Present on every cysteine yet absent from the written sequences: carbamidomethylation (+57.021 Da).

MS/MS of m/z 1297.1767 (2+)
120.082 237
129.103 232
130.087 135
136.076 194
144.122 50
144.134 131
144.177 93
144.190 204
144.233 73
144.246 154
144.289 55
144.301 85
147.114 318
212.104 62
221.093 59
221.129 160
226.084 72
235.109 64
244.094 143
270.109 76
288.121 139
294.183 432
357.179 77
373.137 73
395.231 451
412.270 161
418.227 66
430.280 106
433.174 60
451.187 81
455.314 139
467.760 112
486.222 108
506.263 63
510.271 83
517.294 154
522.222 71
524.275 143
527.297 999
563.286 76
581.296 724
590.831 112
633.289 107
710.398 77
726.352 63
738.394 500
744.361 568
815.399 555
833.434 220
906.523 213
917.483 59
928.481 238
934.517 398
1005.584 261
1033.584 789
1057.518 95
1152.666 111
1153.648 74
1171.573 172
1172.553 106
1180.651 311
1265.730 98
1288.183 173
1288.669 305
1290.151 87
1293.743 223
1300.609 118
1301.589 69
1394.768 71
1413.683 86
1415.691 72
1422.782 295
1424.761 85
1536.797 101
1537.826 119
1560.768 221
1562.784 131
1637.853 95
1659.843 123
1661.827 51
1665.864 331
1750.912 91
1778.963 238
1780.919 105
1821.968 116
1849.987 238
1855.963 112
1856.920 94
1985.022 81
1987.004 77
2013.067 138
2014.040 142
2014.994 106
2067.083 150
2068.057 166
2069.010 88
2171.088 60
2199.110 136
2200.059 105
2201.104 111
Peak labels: y(1) (147.114) | y(2) (294.183) | y(3) (395.231) | y(4) (524.275) | y(5) (581.296) | y(6) (744.361) | y(7) (815.399) | y(8) (928.481) | y(9) (1057.518) | y(10) (1171.573) | y(11) (1300.609) | y(12) (1413.683) | y(13) (1560.768) | y(14) (1659.843) | y(16) (1855.963) | y(18) (2067.083) | b(4) (412.270) | b(5) (527.297) | b(7) (738.394) | b(9) (934.517) | b(10) (1033.584) | b(11) (1180.651) | b(11)^2+ (590.831) | b(12) (1293.743) | b(13) (1422.782) | b(15) (1665.864) | b(15)^2+ (833.434) | b(16) (1778.963) | b(17) (1849.987) | b(18) (2013.067) | b(20) (2199.110) | y(1)-H2O (129.103) | y(1)-NH3 (130.087) | y(4)-H2O (506.263) | y(5)-H2O (563.286) | y(6)-H2O (726.352) | b(5)-NH3 (510.271) | b(9)-NH3 (917.483) | a(7) (710.398) | a(9) (906.523) | a(10) (1005.584) | a(11) (1152.666) | precursor-H2O^2+ (1288.183) | precursor-NH3^2+ (1288.669) | int(PN) (212.104) | int(YG) (221.093) | int(EN-H2O) (226.084) | int(AY) (235.109) | int(EN) (244.094) | int(GET-H2O) (270.109) | int(GET) (288.121) | int(LEN) (357.179) | int(ENE) (373.137) | int(YGET) (451.187) | int(LENE) (486.222) | immonium F (120.082) | immonium Y (136.076)
Top candidate: AAIRDPNPVVFLENEIAYGETFK
Probability correct: 0.99
Next best: none found
Mass error: +6.3 ppm
Intensity explained: 75%
Cleavages seen: 17 of 22
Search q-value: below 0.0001
Residues whose order the peaks leave open: A1-R4, P6-N7, P8-V9

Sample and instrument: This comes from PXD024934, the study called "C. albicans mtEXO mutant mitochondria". Sampled organism(s): Candida albicans. Sample details: material: isolated mitochondria; extract: FASP trypsin digest. Cleaved with trypsin. These are HCD spectra acquired on LTQ Orbitrap Elite.